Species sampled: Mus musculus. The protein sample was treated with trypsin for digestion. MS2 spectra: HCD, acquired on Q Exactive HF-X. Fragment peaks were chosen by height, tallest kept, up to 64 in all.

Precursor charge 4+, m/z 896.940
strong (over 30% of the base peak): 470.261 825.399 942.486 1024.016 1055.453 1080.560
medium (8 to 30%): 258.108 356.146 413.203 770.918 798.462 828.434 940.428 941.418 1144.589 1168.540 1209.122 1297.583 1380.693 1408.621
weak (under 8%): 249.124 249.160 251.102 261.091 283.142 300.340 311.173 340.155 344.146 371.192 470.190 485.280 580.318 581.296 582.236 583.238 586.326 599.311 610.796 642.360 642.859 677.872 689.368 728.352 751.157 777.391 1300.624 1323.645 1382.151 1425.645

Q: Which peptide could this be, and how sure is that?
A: RLITGAADSELRAWDIDYLQEIDDPEEPEPK
Est. probability: 0.99

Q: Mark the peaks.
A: 258.108 (QE internal) | 344.146 (DID internal) | 356.146 (PEE internal) | 371.192 (LQE internal) | 413.203 (y7++) | 470.261 (y4) | 581.296 (y5-H2O) | 599.311 (y5) | 642.360 (b12++) | 642.859 (b12++ isotope) | 677.872 (b13++) | 728.352 (y6) | 770.918 (b14++) | 825.399 (y7) | 828.434 (b15++) | 940.428 (y8) | 942.486 (b17++) | 1024.016 (b18++) | 1055.453 (y9) | 1080.560 (b19++) | 1144.589 (b20++) | 1168.540 (y10) | 1209.122 (b21++) | 1297.583 (y11) | 1380.693 (b24++) | 1408.621 (y12-NH3) | 1425.645 (y12)